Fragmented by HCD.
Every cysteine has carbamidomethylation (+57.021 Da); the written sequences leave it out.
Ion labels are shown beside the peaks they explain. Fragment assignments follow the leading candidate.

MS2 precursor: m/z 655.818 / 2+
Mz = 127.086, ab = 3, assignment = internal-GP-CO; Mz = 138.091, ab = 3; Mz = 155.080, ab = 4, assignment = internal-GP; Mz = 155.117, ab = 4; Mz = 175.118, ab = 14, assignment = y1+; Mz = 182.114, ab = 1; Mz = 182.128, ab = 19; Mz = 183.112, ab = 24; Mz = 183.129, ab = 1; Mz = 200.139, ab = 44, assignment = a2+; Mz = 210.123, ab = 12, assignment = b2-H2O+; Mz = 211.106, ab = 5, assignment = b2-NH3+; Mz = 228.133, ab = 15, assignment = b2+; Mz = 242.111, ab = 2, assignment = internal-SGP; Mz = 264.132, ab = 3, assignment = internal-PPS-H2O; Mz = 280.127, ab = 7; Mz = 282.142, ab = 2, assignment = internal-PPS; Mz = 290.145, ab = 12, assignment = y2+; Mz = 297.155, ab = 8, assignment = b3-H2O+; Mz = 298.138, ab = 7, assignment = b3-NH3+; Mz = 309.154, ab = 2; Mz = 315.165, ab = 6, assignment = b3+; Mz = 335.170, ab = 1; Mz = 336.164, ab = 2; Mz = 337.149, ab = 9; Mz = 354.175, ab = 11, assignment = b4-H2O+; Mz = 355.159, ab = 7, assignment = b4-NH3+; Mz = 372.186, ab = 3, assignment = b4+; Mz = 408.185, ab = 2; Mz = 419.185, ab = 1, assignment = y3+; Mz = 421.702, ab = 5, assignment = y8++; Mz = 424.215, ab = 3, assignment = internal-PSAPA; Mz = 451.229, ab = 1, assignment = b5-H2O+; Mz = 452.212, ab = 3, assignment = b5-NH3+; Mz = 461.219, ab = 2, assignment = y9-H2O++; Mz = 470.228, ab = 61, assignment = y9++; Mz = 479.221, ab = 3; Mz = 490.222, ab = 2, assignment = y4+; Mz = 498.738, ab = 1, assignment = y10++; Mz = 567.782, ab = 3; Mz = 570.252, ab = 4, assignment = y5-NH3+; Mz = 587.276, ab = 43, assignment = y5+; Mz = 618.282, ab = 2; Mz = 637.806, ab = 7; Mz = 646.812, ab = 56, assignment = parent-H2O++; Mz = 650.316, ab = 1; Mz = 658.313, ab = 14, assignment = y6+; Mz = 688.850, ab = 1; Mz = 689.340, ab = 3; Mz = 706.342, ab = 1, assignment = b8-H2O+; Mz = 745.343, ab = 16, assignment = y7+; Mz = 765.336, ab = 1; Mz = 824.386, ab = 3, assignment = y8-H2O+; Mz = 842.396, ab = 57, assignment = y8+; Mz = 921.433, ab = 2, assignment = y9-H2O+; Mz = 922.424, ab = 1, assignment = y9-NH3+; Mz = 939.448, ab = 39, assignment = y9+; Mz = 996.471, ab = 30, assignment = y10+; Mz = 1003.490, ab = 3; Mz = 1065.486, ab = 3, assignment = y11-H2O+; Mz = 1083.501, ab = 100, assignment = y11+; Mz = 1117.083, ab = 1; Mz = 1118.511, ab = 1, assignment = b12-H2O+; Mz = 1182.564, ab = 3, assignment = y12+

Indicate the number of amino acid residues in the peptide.
13 residues in total.

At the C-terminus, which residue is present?
Arginine (R)

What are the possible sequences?
QVSGPPSAPAEDR
Estimated confidence: high, 99%

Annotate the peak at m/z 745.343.
mz=745.343; ion=y7+; description=the last 7 residues (SAPAEDR), charge 1+

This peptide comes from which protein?
Protein TFG (TFG, Q92734), residues 191 to 203.